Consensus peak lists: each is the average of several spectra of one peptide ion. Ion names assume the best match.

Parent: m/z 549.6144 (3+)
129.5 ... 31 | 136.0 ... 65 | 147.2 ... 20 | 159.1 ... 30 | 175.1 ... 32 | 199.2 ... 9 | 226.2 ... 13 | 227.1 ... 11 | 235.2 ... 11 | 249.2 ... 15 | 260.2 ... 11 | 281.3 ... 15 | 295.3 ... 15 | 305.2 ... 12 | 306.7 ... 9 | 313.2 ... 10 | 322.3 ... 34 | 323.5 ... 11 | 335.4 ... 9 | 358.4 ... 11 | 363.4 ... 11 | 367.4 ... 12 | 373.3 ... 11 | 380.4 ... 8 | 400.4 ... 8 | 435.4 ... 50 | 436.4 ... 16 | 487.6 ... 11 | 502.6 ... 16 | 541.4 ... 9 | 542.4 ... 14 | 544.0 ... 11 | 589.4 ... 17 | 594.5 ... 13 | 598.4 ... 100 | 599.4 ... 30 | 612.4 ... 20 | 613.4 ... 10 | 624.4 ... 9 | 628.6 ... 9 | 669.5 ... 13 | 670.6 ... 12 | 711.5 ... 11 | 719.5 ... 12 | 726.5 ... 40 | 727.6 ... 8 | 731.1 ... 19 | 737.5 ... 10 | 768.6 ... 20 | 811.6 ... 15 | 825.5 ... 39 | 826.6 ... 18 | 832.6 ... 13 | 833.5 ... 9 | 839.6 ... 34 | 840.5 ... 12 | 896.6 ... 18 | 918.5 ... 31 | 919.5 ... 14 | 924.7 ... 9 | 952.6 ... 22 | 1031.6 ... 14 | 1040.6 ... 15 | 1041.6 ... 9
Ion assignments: 175.1 y1, 322.3 y2, 435.4 y3, 598.4 y4, 711.5 y5, 768.6 y6, 825.5 y7, 896.6 y8, 1040.6 y10, 373.3 b3, 305.2 y2-NH3, 367.4 b7-H2O 2+, 918.5 b10-H2O, 1031.6 b11-H2O, 589.4 y11 2+ or b5-H2O, 544.0 parent-H2O 3+, 136.0 Y immonium, 436.4 y3 iso1, 599.4 y4 iso1, 826.6 y7 iso1, 919.5 b10-H2O iso1, 1041.6 y10 iso1
Plausible peptides: {"EDKPHGSAGGLYIFR": "99%"}
Mods: none
Matched intensity: 49%
Bonds covered: 10 of 14

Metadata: The specimen is from Zea mays. MS/MS fragmentation: HCD. Low-resolution MS/MS; allow 0.5 m/z on fragment masses.